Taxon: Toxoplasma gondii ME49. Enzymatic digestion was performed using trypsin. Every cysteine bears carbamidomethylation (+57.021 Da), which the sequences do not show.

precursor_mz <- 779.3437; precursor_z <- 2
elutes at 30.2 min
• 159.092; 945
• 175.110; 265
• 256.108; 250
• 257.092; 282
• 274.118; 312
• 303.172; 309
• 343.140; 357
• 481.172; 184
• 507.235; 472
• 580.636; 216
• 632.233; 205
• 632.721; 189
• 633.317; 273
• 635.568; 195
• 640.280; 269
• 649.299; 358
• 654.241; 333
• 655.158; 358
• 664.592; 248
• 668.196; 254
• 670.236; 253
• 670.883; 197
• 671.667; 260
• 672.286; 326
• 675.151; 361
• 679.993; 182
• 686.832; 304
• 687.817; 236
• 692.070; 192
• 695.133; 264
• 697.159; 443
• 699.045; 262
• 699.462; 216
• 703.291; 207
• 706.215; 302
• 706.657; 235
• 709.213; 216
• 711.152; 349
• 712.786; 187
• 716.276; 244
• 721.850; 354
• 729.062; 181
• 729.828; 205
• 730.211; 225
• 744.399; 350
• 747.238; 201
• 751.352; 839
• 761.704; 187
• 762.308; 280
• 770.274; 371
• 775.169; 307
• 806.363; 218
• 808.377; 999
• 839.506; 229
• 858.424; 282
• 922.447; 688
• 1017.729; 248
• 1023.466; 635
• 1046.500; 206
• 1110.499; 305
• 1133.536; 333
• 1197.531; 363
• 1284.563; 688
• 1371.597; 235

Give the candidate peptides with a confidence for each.
WSSSSTNGPFGM[Oxidation]QR (99%)

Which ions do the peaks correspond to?
immonium W (159.09), b2-H2O (256.11), b2 (274.12), b3-H2O (343.14), y4 (507.24), y6 (751.35), y7 (808.38), y8-CH4SO (858.42), y9 (1023.47), y10-CH4SO (1046.50), y10 (1110.50), y11-CH4SO (1133.54), y11 (1197.53), y12 (1284.56), y13 (1371.60)

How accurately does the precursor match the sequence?
Taking 779.3412 as the calculated m/z, the error equals +3.2 ppm.

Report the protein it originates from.
AP2 domain transcription factor AP2XI-2 (AP2XI2, A0A125YJB8), residues 1389 to 1402.